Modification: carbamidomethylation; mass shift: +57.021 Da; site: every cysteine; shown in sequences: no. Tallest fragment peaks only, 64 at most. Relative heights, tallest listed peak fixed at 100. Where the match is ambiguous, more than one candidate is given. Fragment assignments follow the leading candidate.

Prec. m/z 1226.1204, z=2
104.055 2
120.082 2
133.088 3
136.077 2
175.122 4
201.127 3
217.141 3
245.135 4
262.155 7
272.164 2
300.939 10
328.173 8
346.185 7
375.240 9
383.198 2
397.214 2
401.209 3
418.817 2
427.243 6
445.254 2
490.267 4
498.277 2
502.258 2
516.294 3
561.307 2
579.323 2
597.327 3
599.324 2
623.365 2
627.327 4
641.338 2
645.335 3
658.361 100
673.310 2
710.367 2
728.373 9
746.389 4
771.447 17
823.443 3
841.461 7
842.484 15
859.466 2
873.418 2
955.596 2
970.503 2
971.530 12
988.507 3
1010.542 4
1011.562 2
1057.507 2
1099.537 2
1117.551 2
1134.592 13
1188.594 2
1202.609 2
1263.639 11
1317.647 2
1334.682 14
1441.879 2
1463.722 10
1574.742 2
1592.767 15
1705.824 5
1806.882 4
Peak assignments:
y1 175.12
y2 262.16
y3 375.24
y4 490.27
y5 561.31
y6 658.36
y7 771.45
y8 842.48
y9 971.53
y10 1134.59
y11 1263.64
y12 1334.68
y13 1463.72
y14 1592.77
b2 245.14
b3 346.19
b4 445.25
b5 516.29
b6 645.34
b7 746.39
b8 859.47
b9 988.51
b10 1117.55
b11 1188.59
b12 1317.65
y6-NH3 641.34
y14-H2O 1574.74
b3-H2O 328.17
b4-H2O 427.24
b5-H2O 498.28
b6-H2O 627.33
b7-H2O 728.37
b8-H2O 841.46
b9-H2O 970.50
a2 217.14
internal TV 201.13
internal TVA 272.16
internal LPAD 397.21
internal TVAE 401.21
immonium M 104.06
immonium Y 136.08
Best hit: MITVAETIEEAEYEALPADISR (99%)
Mods: none
Chemical formula: C106H171N25O39S
Calculated mass: 2450.1887 Da
Share of listed intensity explained: 84%
Cleavages seen: 20 of 21
Measured neutral mass: 2450.226 Da

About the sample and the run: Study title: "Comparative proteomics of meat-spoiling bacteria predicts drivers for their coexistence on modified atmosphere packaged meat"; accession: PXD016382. Sample details: material: bacterial cells; medium: meat simulation medium; time: exponential growth phase. Proteolysis: trypsin. The instrument was Q Exactive HF-X, and the fragmentation method was HCD.